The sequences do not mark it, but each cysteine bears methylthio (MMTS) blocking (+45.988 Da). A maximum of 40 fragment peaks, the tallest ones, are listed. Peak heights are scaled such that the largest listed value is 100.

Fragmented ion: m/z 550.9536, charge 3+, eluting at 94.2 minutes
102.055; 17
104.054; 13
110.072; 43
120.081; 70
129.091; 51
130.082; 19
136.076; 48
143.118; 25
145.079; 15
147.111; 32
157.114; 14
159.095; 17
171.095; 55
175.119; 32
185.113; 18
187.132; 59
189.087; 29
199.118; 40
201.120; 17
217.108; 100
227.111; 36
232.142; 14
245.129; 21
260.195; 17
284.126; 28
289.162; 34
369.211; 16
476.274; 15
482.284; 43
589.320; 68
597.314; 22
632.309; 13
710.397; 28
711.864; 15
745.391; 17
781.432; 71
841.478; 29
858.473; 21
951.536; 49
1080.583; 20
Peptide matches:
  TDLGSPEGIALDHLGR (0.99)
Modifications: none; Formula: C70H115N21O25; Bond coverage: 9 of 15; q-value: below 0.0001; Precursor neutral mass: 1649.839 Da; Order not shown by the fragments: T1-S5, G8-I9, H13-L14
Annotation:
102.055; 17 [immonium E]
104.054; 13 [unknown]
110.072; 43 [immonium H]
120.081; 70 [unknown]
129.091; 51 [unknown]
130.082; 19 [unknown]
136.076; 48 [unknown]
143.118; 25 [unknown]
145.079; 15 [unknown]
147.111; 32 [unknown]
157.114; 14 [unknown]
159.095; 17 [unknown]
171.095; 55 [unknown]
175.119; 32 [y1]
185.113; 18 [unknown]
187.132; 59 [unknown]
189.087; 29 [a2]
199.118; 40 [unknown]
201.120; 17 [unknown]
217.108; 100 [unknown]
227.111; 36 [unknown]
232.142; 14 [y2]
245.129; 21 [unknown]
260.195; 17 [unknown]
284.126; 28 [int PEG]
289.162; 34 [unknown]
369.211; 16 [unknown]
476.274; 15 [y9^2]
482.284; 43 [y4]
589.320; 68 [y11^2]
597.314; 22 [y5]
632.309; 13 [unknown]
710.397; 28 [y6]
711.864; 15 [unknown]
745.391; 17 [unknown]
781.432; 71 [y7]
841.478; 29 [unknown]
858.473; 21 [unknown]
951.536; 49 [y9]
1080.583; 20 [y10]

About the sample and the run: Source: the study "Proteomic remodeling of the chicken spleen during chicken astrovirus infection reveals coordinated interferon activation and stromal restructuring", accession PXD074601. The sample comes from Gallus gallus. Spleen homogenized in SDS buffer, FASP digestion with trypsin/LysC after TCEP reduction and MMTS alkylation; nanoAcquity UPLC RP-18 160 min gradient, Q Exactive, data-dependent top-12 MS/MS, label-free quantification. Sample details: strain: specific-pathogen-free White Leghorn; material: spleen; time: 4 days post-infection. Digestion enzyme: trypsin. Mass spectrometer: Q Exactive.